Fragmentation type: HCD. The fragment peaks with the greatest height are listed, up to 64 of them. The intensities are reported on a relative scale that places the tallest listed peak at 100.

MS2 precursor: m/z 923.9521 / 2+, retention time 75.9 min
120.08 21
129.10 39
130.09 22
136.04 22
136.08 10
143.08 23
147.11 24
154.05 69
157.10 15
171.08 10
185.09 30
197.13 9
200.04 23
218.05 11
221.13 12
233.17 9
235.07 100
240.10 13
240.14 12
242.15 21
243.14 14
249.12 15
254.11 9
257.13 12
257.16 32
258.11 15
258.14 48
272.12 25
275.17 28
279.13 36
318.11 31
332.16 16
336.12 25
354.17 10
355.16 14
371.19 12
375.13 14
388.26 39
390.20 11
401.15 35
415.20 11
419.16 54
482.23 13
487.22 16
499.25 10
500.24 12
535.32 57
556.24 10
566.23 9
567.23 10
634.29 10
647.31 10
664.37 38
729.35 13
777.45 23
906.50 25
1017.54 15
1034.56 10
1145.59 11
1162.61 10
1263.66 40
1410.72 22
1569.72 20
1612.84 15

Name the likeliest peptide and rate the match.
{"SM[+15.9949]TTFTQQEIEFLQK": "99%"}

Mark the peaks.
y1 (147.11), y2 (275.17), y3 (388.26), y4 (535.32), y5 (664.37), y6 (777.45), y7 (906.50), y8 (1034.56), y9 (1162.61), y10 (1263.66), y11 (1410.72), y13 (1612.84), b2 (235.07), b3 (336.12), y1-H2O (129.10), y1-NH3 (130.09), y2-H2O (257.16), y2-NH3 (258.14), y8-NH3 (1017.54), y9-NH3 (1145.59), b2-CH4SO (171.08), b3-CH4SO (272.12), b3-H2O (318.11), b4-H2O (419.16), b5-H2O (566.23), int. TF-CO (221.13), int. QE-H2O (240.10), int. LQ (242.15), int. EI (243.14), int. TF (249.12), int. QQ (257.13), int. QE (258.11), int. QEI (371.19), int. IEF (390.20), int. TQQE (487.22), int. QQEI (499.25), int. QEIE (500.24), Imm-F (120.08)

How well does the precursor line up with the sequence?
The m/z calculates to 923.9482, so the error is +4.2 ppm.

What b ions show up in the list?
b2 and b3.